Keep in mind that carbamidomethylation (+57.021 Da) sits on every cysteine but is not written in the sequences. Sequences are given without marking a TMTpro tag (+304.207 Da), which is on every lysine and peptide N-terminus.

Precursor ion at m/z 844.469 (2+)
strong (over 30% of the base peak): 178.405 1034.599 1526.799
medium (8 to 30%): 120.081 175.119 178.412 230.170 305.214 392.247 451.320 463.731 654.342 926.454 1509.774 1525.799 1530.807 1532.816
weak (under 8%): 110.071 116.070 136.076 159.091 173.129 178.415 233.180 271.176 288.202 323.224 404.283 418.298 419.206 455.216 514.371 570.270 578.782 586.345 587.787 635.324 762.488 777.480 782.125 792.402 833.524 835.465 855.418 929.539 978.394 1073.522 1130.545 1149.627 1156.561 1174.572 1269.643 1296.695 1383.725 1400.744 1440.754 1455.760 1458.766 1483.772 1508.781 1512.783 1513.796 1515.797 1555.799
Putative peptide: SFDSNAFTLLLR (0.99)
Mods: only the fixed ones
Elemental formula: C71[13C]7H123N17[15N]2O22
Theoretical neutral mass: 1686.9266 Da
Backbone bonds with an ion: 9 of 11
From protein: COMM domain-containing protein 3 (COMMD3, Q9UBI1)
Location: 19-30
Protein's organism: Homo sapiens
Observed mass: 1686.923 Da
Order not fixed by the main ion series: S4-N5
Peak assignments:
175.119  y1
288.202  y2
514.371  y4
762.488  y6
833.524  y7
1034.599  y9
1149.627  y10
1296.695  y11
392.247  b1
654.342  b3
855.418  b5
926.454  b6
1073.522  b7
1174.572  b8
1400.744  b10
271.176  y2-NH3
1156.561  b8-H2O
1269.643  b9-H2O
835.465  precursor-H2O^2+
120.081  Imm-F
305.214  intact tag

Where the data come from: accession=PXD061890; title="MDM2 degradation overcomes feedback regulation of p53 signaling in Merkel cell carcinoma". Sample organism: Homo sapiens. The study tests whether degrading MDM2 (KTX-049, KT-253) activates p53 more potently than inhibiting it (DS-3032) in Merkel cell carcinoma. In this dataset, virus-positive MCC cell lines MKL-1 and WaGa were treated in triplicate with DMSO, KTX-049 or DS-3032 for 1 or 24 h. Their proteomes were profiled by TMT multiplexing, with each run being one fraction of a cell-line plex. Enzyme: trypsin. For these measurements the instrument was Orbitrap Fusion Lumos and fragmentation was done by HCD.